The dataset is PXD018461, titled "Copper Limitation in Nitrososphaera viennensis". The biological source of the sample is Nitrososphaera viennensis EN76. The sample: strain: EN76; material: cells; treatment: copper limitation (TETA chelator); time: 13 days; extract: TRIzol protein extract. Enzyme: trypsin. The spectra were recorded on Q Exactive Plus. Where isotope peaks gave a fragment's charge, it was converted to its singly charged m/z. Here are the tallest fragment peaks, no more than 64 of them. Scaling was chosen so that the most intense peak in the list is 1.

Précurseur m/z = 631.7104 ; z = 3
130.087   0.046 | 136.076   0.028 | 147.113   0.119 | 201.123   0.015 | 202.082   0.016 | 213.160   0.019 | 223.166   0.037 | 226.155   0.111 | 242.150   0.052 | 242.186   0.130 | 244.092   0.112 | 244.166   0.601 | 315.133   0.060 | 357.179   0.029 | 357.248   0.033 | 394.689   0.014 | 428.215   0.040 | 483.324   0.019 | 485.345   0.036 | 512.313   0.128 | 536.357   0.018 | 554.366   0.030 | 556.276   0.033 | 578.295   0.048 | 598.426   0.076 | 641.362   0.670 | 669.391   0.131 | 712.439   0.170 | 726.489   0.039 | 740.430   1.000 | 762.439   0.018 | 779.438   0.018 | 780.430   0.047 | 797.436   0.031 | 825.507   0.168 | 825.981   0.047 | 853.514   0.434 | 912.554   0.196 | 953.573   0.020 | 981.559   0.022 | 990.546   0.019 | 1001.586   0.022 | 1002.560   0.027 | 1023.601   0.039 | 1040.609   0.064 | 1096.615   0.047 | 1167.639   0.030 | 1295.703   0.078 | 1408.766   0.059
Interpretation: RLIEEVIQDAQLKIPK
How sure: very strong
Theoretical neutral mass: 1892.1095 Da | Mass error: -0.1 ppm | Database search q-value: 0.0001 | Source protein: histidine kinase (NVIE_001040, A0A060HFY7) | Protein positions: 445-460 | Stretches of unproven order: R1-E4
Peak identities:
* 740.43 = b6
* 641.36 = b5
* 244.17 = y2
* 853.51 = b7
* 912.55 = y8
* 712.44 = a6
* 242.19 = internal LK
* 512.31 = b4
* 147.11 = y1
* 244.09 = internal QD
* 226.16 = y2-H2O
* 1295.70 = b11
* 598.43 = y5
* 1040.61 = y9
* 315.13 = internal QDA
* 1408.77 = b12
* 242.15 = internal IQ
* 1096.62 = b9
* 130.09 = y1-NH3
* 428.22 = internal IQDA
* 726.49 = y6
* 485.35 = y4
* 357.25 = y3
* 1167.64 = b10
* 357.18 = internal IQD
* 981.56 = b8
* 953.57 = a8
* 213.16 = internal VI